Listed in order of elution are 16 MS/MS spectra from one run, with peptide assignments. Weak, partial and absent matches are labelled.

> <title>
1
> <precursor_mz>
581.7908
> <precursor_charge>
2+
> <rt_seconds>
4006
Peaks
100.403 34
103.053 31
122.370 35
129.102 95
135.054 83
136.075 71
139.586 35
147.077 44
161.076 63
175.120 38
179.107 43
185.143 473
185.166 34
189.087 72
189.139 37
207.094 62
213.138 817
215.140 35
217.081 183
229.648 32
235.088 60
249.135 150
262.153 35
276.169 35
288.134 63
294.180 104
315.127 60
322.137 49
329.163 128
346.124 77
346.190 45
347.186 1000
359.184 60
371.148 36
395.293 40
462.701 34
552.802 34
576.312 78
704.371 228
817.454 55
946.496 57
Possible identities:
1) SEEIGASGSLGR [probable, 90%]
Elemental formula: C46H79N15O20
Error: +3.8 ppm
Intensity explained: 17%
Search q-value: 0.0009
Precursor neutral mass: 1161.567 Da
Interpreted peaks:
- 175.12: y1
- 576.31: y6
- 704.37: y8
- 817.45: y9
- 946.50: y10
- 217.08: b2
- 346.12: b3
- 189.09: a2

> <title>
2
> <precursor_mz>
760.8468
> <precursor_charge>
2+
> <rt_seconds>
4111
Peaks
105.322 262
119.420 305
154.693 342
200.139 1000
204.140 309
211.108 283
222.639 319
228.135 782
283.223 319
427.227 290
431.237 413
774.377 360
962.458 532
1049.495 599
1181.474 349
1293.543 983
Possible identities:
1) NLDESSTVEDANAR [probable, 90%]
Elemental formula: C59H97N19O28
Error: +2.6 ppm
Intensity explained: 53%
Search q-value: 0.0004
Precursor neutral mass: 1519.679 Da
Interpreted peaks:
- 431.24: y4
- 774.38: y7
- 962.46: y9
- 1049.50: y10
- 228.14: b2
- 211.11: b2-NH3
- 200.14: a2

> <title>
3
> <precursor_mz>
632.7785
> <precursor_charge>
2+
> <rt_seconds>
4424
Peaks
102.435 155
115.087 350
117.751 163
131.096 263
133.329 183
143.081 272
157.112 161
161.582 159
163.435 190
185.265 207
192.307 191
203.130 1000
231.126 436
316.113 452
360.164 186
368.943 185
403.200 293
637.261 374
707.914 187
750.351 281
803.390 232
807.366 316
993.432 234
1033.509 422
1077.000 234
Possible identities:
1) AAEDAGLMDESR [probable, 90%]
Elemental formula: C49H81N15O22S
Error: +1.8 ppm
Intensity explained: 32%
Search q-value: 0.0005
Precursor neutral mass: 1263.542 Da
Interpreted peaks:
- 637.26: y5
- 750.35: y6
- 807.37: y7
- 993.43: y9
- 143.08: b2
- 115.09: a2
- 316.11: AED internal

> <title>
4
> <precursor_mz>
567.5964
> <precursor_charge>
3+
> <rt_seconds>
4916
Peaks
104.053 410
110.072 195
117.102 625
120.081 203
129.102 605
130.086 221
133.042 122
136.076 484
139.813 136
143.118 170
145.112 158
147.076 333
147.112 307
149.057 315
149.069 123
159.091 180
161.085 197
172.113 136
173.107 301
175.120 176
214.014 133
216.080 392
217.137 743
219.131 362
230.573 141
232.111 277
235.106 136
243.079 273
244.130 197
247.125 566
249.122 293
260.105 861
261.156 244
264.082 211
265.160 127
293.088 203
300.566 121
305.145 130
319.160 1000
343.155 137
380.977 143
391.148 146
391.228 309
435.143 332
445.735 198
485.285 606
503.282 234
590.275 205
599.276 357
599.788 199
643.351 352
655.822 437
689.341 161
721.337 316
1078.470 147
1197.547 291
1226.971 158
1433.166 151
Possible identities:
1) VC[+57.0215]MLGDAQHVEEANK [confident, 99%]
Elemental formula: C69H113N21O25S2
Error: +0.9 ppm
Intensity explained: 32%
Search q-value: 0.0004
Precursor neutral mass: 1699.767 Da
Interpreted peaks:
- 147.11: y1
- 261.16: y2
- 590.28: y5
- 689.34: y6
- 1197.55: y11
- 599.28: y11++
- 655.82: y12++
- 721.34: y13++
- 260.11: b2
- 391.15: b3
- 129.10: y1-H2O
- 130.09: y1-NH3
- 244.13: y2-NH3
- 232.11: a2
- 104.05: M immonium
- 110.07: H immonium
- 133.04: C(cam) immonium

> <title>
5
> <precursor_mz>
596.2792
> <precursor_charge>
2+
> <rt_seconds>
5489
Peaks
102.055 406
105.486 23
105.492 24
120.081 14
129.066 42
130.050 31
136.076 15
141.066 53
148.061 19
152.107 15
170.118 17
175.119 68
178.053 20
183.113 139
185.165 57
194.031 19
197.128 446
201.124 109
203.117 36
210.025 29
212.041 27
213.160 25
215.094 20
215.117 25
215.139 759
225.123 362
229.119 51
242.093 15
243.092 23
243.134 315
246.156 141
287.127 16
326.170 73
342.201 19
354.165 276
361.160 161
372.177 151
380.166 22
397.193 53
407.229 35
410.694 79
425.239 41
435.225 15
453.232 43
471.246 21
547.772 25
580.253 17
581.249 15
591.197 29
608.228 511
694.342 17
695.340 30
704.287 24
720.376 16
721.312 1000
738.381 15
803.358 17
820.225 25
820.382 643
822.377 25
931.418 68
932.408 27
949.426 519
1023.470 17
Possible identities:
1) EIVEQSWTAE [likely, 80%]
2) something else [unlikely, 20%]
Precursor neutral mass: 1190.544 Da
Interpreted peaks:
- 148.06: y1
- 721.31: y6
- 949.43: y8
- 243.13: b2
- 342.20: b3
- 471.25: b4
- 130.05: y1-H2O
- 704.29: y6-NH3
- 931.42: y8-H2O
- 932.41: y8-NH3
- 225.12: b2-H2O
- 453.23: b4-H2O
- 102.06: a1
- 215.14: a2
- 185.17: IV-CO internal
- 201.12: VE-CO internal
- 213.16: IV internal
- 229.12: VE internal

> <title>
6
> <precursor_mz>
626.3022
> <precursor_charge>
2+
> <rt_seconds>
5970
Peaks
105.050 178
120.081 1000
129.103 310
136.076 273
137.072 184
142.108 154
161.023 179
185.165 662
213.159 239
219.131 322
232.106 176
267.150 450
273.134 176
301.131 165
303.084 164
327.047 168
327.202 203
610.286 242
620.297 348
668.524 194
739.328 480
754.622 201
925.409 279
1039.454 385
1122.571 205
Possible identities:
1) LVNWEEGNYK [probable, 90%]
Elemental formula: C57H82N14O18
Error: -2.6 ppm
Intensity explained: 42%
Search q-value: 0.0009
Precursor neutral mass: 1250.590 Da
Interpreted peaks:
- 610.29: y5
- 739.33: y6
- 925.41: y7
- 1039.45: y8
- 213.16: b2
- 327.20: b3
- 129.10: y1-H2O
- 185.17: a2
- 136.08: Y immonium

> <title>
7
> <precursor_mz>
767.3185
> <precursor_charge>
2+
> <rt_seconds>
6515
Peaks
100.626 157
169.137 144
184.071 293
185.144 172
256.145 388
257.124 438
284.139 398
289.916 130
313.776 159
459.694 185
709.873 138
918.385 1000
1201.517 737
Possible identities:
1) GSGMPWPGDESEER [possible, 60%]
2) something else [possible, 40%]
Precursor neutral mass: 1532.622 Da
Interpreted peaks:
- 918.39: y8
- 459.69: y8++
- 1201.52: y10
- 184.07: b3-H2O
- 256.15: PW-CO internal
- 284.14: PW internal

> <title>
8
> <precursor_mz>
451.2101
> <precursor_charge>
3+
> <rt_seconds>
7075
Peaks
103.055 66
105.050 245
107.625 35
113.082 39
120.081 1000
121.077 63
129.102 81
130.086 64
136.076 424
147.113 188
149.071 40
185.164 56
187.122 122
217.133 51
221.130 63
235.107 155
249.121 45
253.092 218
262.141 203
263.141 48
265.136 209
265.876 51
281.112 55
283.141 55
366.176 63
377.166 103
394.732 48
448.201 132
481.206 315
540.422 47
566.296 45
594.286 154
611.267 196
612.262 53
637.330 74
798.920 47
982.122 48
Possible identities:
1) DHIDIFYADDK [confident, 99%]
Elemental formula: C61H86N14O21
Error: -0.5 ppm
Intensity explained: 68%
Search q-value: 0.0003
Precursor neutral mass: 1350.608 Da
Interpreted peaks:
- 147.11: y1
- 262.14: y2
- 377.17: y3
- 448.20: y4
- 611.27: y5
- 253.09: b2
- 366.18: b3
- 481.21: b4
- 594.29: b5
- 129.10: y1-H2O
- 130.09: y1-NH3
- 566.30: a5
- 235.11: YA internal
- 120.08: F immonium
- 136.08: Y immonium

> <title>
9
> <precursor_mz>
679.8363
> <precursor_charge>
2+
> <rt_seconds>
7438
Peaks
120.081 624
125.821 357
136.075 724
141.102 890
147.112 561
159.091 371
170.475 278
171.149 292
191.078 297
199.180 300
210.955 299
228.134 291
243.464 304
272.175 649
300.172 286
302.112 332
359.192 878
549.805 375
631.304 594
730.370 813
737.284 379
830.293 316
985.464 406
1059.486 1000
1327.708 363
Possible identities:
1) LWDDVVGGSAPDK [probable, 90%]
Elemental formula: C60H91N15O21
Error: +4.9 ppm
Intensity explained: 46%
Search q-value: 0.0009
Precursor neutral mass: 1357.658 Da
Interpreted peaks:
- 147.11: y1
- 359.19: y3
- 631.30: y7
- 730.37: y8
- 1059.49: y11
- 300.17: b2
- 272.18: a2
- 302.11: WD internal
- 159.09: W immonium

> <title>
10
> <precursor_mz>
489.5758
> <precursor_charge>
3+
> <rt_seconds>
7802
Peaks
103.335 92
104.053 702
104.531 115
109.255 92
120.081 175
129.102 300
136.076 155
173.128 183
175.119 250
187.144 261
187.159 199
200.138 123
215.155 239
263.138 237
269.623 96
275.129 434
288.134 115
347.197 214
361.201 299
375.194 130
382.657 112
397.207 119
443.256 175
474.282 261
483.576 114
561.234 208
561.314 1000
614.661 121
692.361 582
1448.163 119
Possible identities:
1) TIKDEGMMSLWR [probable, 90%]
Elemental formula: C63H103N17O19S2
Error: -0.1 ppm
Intensity explained: 48%
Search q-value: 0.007
Precursor neutral mass: 1465.706 Da
Interpreted peaks:
- 175.12: y1
- 361.20: y2
- 474.28: y3
- 561.31: y4
- 692.36: y5
- 187.14: a2
- 483.58: prec-H2O+++
- 104.05: M immonium

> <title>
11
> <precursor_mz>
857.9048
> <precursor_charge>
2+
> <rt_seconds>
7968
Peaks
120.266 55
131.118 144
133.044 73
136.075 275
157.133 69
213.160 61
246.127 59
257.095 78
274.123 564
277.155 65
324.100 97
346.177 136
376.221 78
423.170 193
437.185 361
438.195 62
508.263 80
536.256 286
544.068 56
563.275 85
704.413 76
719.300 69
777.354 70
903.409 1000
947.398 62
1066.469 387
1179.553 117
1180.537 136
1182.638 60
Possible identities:
1) IC[+57.0215]YVLYPGDATEEGK [probable, 90%]
Elemental formula: C76H115N17O26S
Error: +1.8 ppm
Intensity explained: 76%
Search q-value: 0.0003
Precursor neutral mass: 1713.795 Da
Interpreted peaks:
- 563.28: y5
- 903.41: y9
- 1066.47: y10
- 1179.55: y11
- 274.12: b2
- 437.19: b3
- 536.26: b4
- 246.13: a2
- 508.26: a4
- 213.16: VL internal
- 277.16: LY internal
- 324.10: C[+57.0215]Y internal
- 423.17: C[+57.0215]YV internal
- 133.04: C(cam) immonium
- 136.08: Y immonium

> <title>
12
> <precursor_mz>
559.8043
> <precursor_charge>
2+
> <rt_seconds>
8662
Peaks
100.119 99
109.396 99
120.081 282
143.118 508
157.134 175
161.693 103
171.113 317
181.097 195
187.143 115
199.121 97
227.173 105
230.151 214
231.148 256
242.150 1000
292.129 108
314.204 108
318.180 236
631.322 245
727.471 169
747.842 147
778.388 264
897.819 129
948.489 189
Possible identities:
1) AVAVFPDFPR [probable, 90%]
Elemental formula: C54H79N13O13
Error: +1.8 ppm
Intensity explained: 59%
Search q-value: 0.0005
Precursor neutral mass: 1117.594 Da
Interpreted peaks:
- 631.32: y5
- 778.39: y6
- 948.49: y8
- 171.11: b2
- 242.15: b3
- 143.12: a2
- 318.18: AVF internal
- 120.08: F immonium

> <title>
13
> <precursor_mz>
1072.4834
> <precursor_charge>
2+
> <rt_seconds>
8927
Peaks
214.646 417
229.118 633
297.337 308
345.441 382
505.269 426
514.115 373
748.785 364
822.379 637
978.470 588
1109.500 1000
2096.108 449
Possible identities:
1) VEFDEMGQVMGVTSEGETAK [probable, 90%]
Elemental formula: C89H142N22O35S2
Error: +3.4 ppm
Intensity explained: 51%
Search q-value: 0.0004
Precursor neutral mass: 2142.952 Da
Interpreted peaks:
- 822.38: y8
- 978.47: y10
- 1109.50: y11
- 229.12: b2

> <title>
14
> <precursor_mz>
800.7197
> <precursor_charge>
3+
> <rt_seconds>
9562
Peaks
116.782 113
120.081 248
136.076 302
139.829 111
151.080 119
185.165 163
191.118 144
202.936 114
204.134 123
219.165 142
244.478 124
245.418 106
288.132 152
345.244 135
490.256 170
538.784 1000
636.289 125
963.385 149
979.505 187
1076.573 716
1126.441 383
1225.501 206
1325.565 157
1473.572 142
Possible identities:
1) MDSHIYTDYVVPPSYDSLLGK [probable, 90%]
Elemental formula: C109H162N24O35S
Error: +0.7 ppm
Intensity explained: 61%
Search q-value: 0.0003
Precursor neutral mass: 2399.137 Da
Interpreted peaks:
- 204.13: y2
- 979.51: y9
- 490.26: y9++
- 1076.57: y10
- 538.78: y10++
- 963.39: b8
- 1126.44: b9
- 1225.50: b10
- 136.08: Y immonium

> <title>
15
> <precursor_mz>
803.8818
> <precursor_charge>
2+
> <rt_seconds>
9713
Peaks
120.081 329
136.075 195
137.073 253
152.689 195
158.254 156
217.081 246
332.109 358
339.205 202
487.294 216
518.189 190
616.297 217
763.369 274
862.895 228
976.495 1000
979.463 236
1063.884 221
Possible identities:
1) SEDWITLC[+57.0215]DALGAR [probable, 90%]
Elemental formula: C68H107N19O24S
Error: +2.1 ppm
Intensity explained: 44%
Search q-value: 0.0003
Precursor neutral mass: 1605.749 Da
Interpreted peaks:
- 487.29: y5
- 976.50: y9
- 217.08: b2
- 332.11: b3
- 518.19: b4

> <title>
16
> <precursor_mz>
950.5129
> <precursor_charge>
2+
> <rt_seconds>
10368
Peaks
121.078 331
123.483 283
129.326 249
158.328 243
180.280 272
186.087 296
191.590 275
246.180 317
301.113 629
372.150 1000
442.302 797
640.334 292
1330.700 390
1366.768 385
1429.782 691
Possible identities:
1) DANAVVLEM[+15.9949]ASEVLPVVK [probable, 90%]
Elemental formula: C83H142N20O28S
Error: +4.7 ppm
Intensity explained: 58%
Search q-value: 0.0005
Precursor neutral mass: 1899.011 Da
Interpreted peaks:
- 246.18: y2
- 442.30: y4
- 1429.78: y13
- 301.11: b3
- 372.15: b4
- 186.09: AN internal

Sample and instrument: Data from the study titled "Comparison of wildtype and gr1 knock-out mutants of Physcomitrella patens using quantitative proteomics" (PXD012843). The biological source of the sample is Physcomitrium patens. Protease: trypsin. Setup: Q Exactive, HCD.